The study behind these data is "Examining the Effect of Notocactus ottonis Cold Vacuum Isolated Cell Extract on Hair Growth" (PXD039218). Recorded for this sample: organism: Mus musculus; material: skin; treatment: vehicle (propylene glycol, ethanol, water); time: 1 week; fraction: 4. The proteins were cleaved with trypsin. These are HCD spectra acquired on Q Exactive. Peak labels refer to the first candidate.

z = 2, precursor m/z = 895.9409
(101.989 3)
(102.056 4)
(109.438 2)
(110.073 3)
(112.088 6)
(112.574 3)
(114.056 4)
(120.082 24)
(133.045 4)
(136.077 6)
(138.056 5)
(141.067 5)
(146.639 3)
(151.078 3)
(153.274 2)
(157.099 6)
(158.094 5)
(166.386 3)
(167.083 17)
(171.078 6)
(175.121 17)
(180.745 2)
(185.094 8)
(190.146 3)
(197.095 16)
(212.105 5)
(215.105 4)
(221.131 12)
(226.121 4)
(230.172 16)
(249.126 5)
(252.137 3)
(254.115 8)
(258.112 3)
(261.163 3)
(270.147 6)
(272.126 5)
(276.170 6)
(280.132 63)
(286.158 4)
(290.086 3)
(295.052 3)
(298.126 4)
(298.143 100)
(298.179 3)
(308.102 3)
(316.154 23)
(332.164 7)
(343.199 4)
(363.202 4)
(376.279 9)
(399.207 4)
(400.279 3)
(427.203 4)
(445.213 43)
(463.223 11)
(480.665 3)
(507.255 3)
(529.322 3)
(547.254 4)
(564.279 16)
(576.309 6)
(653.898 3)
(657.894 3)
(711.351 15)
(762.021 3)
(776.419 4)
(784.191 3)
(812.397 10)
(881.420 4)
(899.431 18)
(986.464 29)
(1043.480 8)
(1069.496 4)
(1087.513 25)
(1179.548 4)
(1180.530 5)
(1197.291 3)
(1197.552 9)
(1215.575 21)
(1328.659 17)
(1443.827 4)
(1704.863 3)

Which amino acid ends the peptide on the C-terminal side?
Residue: arginine (R).

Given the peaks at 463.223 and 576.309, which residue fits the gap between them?
They sit 113.086 apart, and that matches leucine or isoleucine (L/I) (residue mass 113.084).

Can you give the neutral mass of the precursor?
1789.867 Da, from (m/z − 1.00728) × 2.

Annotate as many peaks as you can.
| m/z | ion |
|---|---|
| 175.121 | y1 +R |
| 276.170 | y2 +T |
| 363.202 | y3 +S |
| 507.255 | y5 +GS |
| 564.279 | y6 +G |
| 711.351 | y7 +F |
| 812.397 | y8 +T |
| 899.431 | y9 +S |
| 986.464 | y10 +S |
| 1087.513 | y11 +T |
| 1215.575 | y12 +Q |
| 1328.659 | y13 +L |
| 114.056 | b1 +[Acetyl]-A |
| 215.105 | b2 +T |
| 316.154 | b3 +T |
| 463.223 | b4 +F |
| 576.309 | b5 +L |
| 158.094 | y1-NH3 |
| 547.254 | y6-NH3 |
| 881.420 | y9-H2O |
| 1069.496 | y11-H2O |
| 1197.552 | y12-H2O |
| 197.095 | b2-H2O |
| 298.143 | b3-H2O |
| 445.213 | b4-H2O |
| 221.131 | internal-TF-CO |
| 249.126 | internal-TF |
| 261.163 | internal-FL |
| 343.199 | internal-LQT |
| 112.088 | R-NH3 immonium |
| 120.082 | F immonium |

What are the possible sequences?
[Acetyl]-ATTFLQTSSTFGGSSTR
Conf.: almost certain, 99%

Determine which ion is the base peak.
m/z 298.143 is due to b3-H2O, that is, the first 3 residues (ATT), charge 1+ after loss of water.

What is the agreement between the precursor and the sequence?
From the calculated m/z, 895.9314, an error of +10.6 ppm follows.

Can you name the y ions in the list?
y1, y2, y3, y5, y6, y7, y8, y9, y10, y11, y12 and y13.

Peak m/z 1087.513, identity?
m/z 1087.513 is assigned as y11, that is, the last 11 residues (TSSTFGGSSTR), charge 1+.